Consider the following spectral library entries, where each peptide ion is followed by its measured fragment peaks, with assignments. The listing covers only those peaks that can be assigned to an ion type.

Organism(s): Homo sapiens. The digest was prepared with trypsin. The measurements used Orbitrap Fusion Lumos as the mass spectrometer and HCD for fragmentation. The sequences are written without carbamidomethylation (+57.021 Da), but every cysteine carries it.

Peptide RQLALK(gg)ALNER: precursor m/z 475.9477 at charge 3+
175.12;88 [y1]  199.63;38 [b3(2+)]  285.17;47 [b2]  304.16;48 [y2]  398.25;151 [b3]
412.76;50 [b6(2+)]  418.21;229 [y3]  422.74;46 [y6(2+)]  441.29;66 [a4]  469.29;332 [b4]
531.29;458 [y4]  554.38;196 [a5]  582.37;451 [b5]  602.33;999 [y5]  844.47;189 [y6]
How sure: high

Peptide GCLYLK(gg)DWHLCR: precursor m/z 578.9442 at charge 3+
175.12;202 [y1]  190.06;228 [a2]  218.06;863 [b2]  293.15;155 [y4(2+)]  331.14;178 [b3]
335.15;212 [y2]  386.19;195 [y5(2+)]  448.23;321 [y3]  564.77;767 [y7(2+)]  585.29;405 [y4]
621.32;784 [y8(2+)]  702.85;999 [y9(2+)]  759.39;453 [y10(2+)]  771.38;552 [y5]  886.40;587 [y6]
How sure: high

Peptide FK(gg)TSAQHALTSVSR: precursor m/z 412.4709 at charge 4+
158.09;67 [y1-NH3]  159.11;219 [internal SV-CO]  175.12;314 [y1]  187.11;105 [internal SV]  209.10;120 [internal HA]
245.13;199 [y2-NH3]  262.15;999 [y2]  337.16;93 [internal AQH]  361.22;438 [y3]  448.25;453 [y4]
457.73;306 [b7(2+)]  491.27;109 [b3]  493.25;168 [b8(2+)]  549.30;128 [y5]  662.38;116 [y6]
733.42;213 [y7]  777.39;176 [b6]  870.47;119 [y8]
How sure: high